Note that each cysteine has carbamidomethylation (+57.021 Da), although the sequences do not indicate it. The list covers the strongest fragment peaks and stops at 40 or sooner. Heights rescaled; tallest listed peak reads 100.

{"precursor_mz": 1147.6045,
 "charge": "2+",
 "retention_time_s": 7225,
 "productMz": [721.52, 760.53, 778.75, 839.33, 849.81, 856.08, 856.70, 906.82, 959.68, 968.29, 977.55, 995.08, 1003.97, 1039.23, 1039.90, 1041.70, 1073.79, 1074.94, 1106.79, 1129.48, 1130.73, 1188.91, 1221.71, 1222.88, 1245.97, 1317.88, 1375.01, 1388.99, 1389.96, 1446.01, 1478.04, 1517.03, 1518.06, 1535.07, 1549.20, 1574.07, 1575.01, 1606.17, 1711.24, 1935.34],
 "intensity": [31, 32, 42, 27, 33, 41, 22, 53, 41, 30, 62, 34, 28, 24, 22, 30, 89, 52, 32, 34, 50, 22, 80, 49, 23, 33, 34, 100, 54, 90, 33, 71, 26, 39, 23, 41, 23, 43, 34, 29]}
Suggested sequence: unknown

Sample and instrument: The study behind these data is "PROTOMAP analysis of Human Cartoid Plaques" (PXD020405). Sample organism: Homo sapiens. Conditions of this sample: material: carotid atherosclerotic plaque tissue; clinical group: carotid atherosclerosis; method: SDS-PAGE in-gel tryptic digest, label-free LC-MS/MS; fraction: gel band 14. The peptides result from digestion with trypsin. Spectra were acquired by CID fragmentation. Fragment tolerance: 0.5 m/z.